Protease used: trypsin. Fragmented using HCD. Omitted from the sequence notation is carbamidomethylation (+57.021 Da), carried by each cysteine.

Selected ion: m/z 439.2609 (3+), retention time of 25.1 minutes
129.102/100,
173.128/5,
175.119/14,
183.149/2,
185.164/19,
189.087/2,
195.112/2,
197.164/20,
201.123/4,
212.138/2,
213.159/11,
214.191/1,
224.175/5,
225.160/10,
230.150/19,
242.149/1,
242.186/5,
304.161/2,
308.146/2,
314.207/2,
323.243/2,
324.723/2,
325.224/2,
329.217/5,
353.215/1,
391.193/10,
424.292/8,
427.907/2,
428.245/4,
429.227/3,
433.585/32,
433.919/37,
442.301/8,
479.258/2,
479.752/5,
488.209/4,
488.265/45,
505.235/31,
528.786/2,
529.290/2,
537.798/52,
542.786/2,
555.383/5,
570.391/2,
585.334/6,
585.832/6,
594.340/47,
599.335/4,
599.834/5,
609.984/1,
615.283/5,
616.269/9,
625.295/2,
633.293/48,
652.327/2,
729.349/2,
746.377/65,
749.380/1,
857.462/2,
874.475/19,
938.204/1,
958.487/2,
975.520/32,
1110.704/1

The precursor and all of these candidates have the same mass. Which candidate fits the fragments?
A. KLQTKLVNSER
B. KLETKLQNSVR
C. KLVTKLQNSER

KLVTKLQNSER, option C. Matched b and y ions stand at 7 for A, 4 for B and 14 for C.

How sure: high, 99%
Labelled peaks:
173.128 → int. VT-CO
175.119 → y1
185.164 → int. LV-CO
201.123 → int. VT
212.138 → int. TK-H2O
213.159 → int. LV
214.191 → a2
224.175 → b2-H2O
225.160 → b2-NH3
230.150 → int. TK
242.149 → int. LQ
242.186 → b2
304.161 → y2
308.146 → y5-H2O^2
314.207 → int. LVT
323.243 → b3-H2O
329.217 → int. VTK
391.193 → y3
424.292 → b4-H2O
429.227 → y7-NH3^2
433.585 → precursor-NH3^3
433.919 → precursor-NH3^3 iso1
442.301 → b4
479.258 → y8-H2O^2
479.752 → y8-NH3^2
488.209 → y4-NH3
488.265 → y8^2
505.235 → y4
537.798 → y9^2
570.391 → b5
585.334 → y10-H2O^2
585.832 → y10-NH3^2
594.340 → y10^2
615.283 → y5-H2O
616.269 → y5-NH3
633.293 → y5
729.349 → y6-NH3
746.377 → y6
874.475 → y7
958.487 → y8-NH3
975.520 → y8